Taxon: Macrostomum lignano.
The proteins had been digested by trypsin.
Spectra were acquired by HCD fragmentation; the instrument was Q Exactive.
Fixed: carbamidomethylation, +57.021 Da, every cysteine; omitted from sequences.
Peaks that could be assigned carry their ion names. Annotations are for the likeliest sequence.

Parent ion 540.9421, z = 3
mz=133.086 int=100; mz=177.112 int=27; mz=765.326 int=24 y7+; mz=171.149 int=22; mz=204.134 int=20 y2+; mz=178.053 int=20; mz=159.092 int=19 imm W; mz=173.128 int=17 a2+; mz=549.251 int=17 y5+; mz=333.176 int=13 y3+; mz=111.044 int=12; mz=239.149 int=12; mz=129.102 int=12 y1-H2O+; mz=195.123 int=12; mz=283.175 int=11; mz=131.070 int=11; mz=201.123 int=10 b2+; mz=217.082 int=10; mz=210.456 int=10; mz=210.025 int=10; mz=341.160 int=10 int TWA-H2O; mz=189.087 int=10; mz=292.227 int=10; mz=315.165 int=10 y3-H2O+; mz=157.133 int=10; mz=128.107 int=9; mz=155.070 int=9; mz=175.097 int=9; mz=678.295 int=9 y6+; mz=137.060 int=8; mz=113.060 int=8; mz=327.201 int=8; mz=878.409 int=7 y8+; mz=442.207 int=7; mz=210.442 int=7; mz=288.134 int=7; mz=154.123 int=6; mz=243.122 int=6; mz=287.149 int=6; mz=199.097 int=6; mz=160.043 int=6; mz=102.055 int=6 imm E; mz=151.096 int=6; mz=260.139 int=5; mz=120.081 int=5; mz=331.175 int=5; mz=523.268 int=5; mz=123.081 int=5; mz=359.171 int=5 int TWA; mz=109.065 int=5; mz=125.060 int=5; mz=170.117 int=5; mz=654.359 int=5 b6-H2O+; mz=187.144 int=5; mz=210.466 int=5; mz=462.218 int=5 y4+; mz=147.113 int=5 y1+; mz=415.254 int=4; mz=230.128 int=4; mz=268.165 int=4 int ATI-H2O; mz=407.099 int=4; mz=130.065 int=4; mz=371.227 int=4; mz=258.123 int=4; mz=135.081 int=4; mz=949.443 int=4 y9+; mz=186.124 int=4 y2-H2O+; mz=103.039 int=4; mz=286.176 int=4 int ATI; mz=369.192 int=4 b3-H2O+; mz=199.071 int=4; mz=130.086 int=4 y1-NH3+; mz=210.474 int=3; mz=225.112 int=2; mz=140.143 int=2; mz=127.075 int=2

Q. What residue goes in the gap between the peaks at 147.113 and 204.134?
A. Gap: 57.021 | Match: glycine (G) | Residue mass: 57.021

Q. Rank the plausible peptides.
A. VTWATIALSESEEGK (confidence 0.99)

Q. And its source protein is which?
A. GON domain-containing protein (A0A1I8G1P9), residues 3881 to 3895 (shared; other genes: 1).

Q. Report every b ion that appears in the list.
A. b2.